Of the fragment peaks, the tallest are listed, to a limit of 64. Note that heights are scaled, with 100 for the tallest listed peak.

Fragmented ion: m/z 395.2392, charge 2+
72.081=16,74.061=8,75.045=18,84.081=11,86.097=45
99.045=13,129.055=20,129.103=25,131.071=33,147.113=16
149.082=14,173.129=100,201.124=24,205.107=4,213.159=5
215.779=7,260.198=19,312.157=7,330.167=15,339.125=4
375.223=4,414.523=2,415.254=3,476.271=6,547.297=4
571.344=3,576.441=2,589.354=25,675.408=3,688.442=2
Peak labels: y(1)+ 147.113, y(2)+ 260.198, y(3)+ 375.223, y(4)+ 476.271, y(5)+ 589.354, b(2)+ 201.124, b(4)+ 415.254, y(1)-H2O+ 129.103, y(5)-H2O+ 571.344, a(1)+ 74.061, a(2)+ 173.129, internal VL 213.159, internal LTD-H2O 312.157, internal LTD 330.167, imm. V 72.081, imm. K-NH3 84.081, imm. L/I 86.097
Ranked matches:
1) TVLTDIK: confident
Formula: C35H64N8O12
Calculated mass: 788.4644 Da
Cleavages seen: 5 of 6
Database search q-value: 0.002
Protein match: RNA (Uracil-5-)methyltransferase, putative (PF3D7_1133800, Q8II27)
Residues: 411-417
Measured neutral mass: 788.464 Da
Stretches of unproven order: T1-V2

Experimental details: The sample material stems from Plasmodium falciparum 3D7. Recorded for this sample: strain: 3D7. The peptides come from proteins digested with trypsin. Peptides were fragmented with HCD and the spectra were recorded on Q Exactive HF-X.